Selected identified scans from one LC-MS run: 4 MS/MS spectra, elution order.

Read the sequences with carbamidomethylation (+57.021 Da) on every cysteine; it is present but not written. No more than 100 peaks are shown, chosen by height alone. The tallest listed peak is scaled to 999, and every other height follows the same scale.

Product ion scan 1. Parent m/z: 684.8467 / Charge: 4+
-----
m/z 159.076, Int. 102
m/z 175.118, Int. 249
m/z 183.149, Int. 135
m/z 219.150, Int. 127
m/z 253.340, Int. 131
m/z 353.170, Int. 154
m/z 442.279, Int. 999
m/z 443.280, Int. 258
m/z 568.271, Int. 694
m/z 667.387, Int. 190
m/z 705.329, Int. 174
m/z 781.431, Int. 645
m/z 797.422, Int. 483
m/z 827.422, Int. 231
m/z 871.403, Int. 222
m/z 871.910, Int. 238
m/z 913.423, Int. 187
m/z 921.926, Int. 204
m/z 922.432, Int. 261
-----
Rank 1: RATLPQNLTQAQRDYFGAHTYER, 90%
Explained intensity: 84%
Neutral mass: 2735.358 Da
Peak labels:
b4	442.279
y4	568.271
b7	781.431
b14^2+	797.422
y15^2+ 13C	922.432
b4 13C	443.280
y1	175.118
y14^2+ 13C	871.910
y14^2+	871.403
y15^2+	921.926
b6	667.387
y5	705.329
y5^2+	353.170

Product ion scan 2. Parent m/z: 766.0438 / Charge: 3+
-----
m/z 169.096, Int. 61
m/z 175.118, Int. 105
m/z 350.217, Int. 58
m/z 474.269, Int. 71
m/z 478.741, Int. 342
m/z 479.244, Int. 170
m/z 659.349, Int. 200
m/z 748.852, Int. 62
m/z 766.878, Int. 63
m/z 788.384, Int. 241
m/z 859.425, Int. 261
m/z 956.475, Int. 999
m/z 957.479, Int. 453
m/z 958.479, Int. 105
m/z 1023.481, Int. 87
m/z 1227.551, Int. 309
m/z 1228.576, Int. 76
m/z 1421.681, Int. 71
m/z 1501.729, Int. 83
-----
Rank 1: VLHPM(+15.99)GWDAFGLPAENAAIDR, 90%
Explained intensity: 91%
Neutral mass: 2295.110 Da
Peak labels:
y9	956.475
y9 13C	957.479
y9^2+	478.741
b11	1227.551
y8	859.425
y7	788.384
y6	659.349
y9^2+ 13C	479.244
y9 13C2	958.479
y1	175.118
b9	1023.481
y4	474.269
int PA	169.096
b3	350.217

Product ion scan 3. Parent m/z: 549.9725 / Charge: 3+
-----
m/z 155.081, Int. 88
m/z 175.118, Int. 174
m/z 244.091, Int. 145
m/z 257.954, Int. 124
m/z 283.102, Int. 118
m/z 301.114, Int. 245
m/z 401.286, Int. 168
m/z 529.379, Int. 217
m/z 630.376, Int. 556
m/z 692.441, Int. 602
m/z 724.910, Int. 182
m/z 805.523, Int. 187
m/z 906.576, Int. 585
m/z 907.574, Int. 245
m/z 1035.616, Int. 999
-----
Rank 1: AGAGDQIETIYKILR, 99%
Explained intensity: 93%
Neutral mass: 1646.896 Da
Peak labels:
y8	1035.616
y5	692.441
y7	906.576
y10-NH3^2+	630.376
int GDQ	301.114
y7 13C	907.574
y4	529.379
y6	805.523
y12^2+	724.910
y1	175.118
y3	401.286
int DQ	244.091

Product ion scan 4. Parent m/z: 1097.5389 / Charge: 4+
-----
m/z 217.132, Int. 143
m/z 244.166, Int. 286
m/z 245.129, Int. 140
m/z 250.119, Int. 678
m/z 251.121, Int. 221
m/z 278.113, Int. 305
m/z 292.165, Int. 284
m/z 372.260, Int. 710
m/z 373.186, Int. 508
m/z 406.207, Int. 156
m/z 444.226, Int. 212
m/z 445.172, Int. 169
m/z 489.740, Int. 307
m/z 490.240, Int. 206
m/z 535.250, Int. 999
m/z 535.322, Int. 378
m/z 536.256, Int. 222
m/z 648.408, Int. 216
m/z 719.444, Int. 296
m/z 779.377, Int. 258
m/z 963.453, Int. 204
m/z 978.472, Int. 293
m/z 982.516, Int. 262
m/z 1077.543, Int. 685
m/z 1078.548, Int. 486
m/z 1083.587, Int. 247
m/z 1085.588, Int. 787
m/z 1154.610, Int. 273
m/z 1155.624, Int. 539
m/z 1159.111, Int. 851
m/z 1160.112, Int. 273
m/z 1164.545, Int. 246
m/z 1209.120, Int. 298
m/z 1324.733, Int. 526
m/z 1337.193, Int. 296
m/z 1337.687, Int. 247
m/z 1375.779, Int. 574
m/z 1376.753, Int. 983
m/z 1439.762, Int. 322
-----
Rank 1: NYKEPFQAVSSSM(+15.99)TEDAAVFGGLKNM(+15.99)IDGLANSYALYKPK, 90%
Explained intensity: 62%
Neutral mass: 4386.126 Da
Peak labels:
b4	535.250
y3	372.260
b9	1077.543
a2	250.119
y12	1324.733
int PFQ	373.186
b9 13C	1078.548
y4	535.322
y13	1439.762
b8^2+	489.740
b2	278.113
y6	719.444
b8	978.472
y2	244.166
int YK	292.165
y10	1154.610
b6	779.377
y9	1083.587
b4 13C	536.256
a2 13C	251.121
y5	648.408
int PFQA	444.226
b8^2+ 13C	490.240
b3	406.207
int PF-CO	217.132
int PF	245.129

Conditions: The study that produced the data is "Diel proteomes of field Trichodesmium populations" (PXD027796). Field populations of the nitrogen-fixing cyanobacterium Trichodesmium were sampled over a diel cycle in the subtropical Atlantic to follow day-night oscillations of the proteome. Colonies were collected in biological triplicate at several time points, and the study asks how photosynthesis and nitrogen fixation can occur together during the day. Sample details: organism: Trichodesmium; material: colonies of mixed morphology; setting: open ocean surface, subtropical Atlantic; extract: SDS protein extract, tryptic digest. Peptides were produced with trypsin as the protease. The spectra were recorded on Q Exactive HF.